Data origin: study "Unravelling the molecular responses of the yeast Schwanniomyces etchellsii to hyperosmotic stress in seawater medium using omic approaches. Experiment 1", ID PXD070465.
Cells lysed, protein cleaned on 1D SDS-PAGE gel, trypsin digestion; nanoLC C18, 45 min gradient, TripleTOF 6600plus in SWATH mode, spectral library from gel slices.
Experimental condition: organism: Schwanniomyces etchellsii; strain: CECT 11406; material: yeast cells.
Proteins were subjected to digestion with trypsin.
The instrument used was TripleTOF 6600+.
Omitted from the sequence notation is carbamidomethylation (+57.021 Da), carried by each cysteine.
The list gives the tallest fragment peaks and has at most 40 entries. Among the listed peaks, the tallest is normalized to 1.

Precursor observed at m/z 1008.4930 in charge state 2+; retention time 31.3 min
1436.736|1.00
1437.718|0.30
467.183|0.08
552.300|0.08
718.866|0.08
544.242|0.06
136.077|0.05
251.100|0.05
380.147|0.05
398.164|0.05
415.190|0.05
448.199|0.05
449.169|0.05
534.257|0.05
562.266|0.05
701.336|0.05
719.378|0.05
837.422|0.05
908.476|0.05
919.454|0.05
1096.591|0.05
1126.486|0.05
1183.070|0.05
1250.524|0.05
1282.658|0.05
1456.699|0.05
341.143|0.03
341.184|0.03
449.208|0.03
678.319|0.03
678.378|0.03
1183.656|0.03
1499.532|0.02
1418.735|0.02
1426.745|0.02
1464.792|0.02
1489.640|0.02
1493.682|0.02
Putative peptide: YSESIPGGETTEFLSSLAK
Certainty: 90%
Mods: none
Formula: C89H138N20O33
Explained intensity: 51%
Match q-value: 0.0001
Observed mass: 2014.971 Da
Residues the ladder does not order: Y1-S2, P6-G7, G8-E9, T10-K19
Fragment ions:
136.08: immonium Y
251.10: b2
380.15: b3
449.17: b4-18
467.18: b4
718.87: y14^2+
1096.59: y10
1282.66: y12
1418.74: y14-18
1436.74: y14
1493.68: b14-18